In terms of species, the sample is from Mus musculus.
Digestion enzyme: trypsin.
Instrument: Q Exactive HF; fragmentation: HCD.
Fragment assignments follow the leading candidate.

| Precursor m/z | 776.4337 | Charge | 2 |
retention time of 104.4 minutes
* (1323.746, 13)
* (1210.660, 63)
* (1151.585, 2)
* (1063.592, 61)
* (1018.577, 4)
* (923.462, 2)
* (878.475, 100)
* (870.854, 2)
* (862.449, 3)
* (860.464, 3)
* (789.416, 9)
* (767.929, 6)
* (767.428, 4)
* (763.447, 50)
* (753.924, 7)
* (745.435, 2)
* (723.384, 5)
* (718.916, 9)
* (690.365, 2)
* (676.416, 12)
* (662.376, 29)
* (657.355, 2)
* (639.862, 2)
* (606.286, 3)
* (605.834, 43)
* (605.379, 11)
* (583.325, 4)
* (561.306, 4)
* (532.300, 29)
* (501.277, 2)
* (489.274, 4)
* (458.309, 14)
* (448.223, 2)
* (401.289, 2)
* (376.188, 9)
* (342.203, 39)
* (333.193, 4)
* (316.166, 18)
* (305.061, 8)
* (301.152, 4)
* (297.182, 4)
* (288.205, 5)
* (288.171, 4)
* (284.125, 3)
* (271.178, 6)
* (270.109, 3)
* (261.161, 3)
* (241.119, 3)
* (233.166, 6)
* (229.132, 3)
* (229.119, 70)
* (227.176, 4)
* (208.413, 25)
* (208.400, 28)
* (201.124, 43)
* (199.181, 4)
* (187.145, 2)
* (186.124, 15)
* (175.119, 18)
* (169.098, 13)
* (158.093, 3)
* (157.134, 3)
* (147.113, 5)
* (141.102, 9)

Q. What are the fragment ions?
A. 878.48 y8; 229.12 b2; 1210.66 y10; 1063.59 y9; 763.45 y7; 201.12 a2; 605.83 y10^2; 342.20 b3; 532.30 y9^2; 662.38 y11^2; 175.12 y1; 458.31 y4; 1323.75 y11; 676.42 y6; 605.38 y5; 789.42 b6; 718.92 y12^2; 271.18 y2-NH3; 767.93 precursor-H2O^2 13C; 233.17 int(LF-CO); 288.21 y2; 199.18 int(LL-CO); 561.31 int(LFK(cam)D); 301.15 int(K(cam)D); 227.18 int(LL); 489.27 b4; 767.43 precursor-H2O^2; 333.19 int(FK(cam)); 158.09 y1-NH3; 261.16 int(LF); 860.46 y8-H2O; 401.29 y3; 1151.59 b10; 448.22 int(FK(cam)D); 745.44 y7-H2O

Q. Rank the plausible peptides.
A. DLLFK(cam)DSAFGLLR (confidence 90%)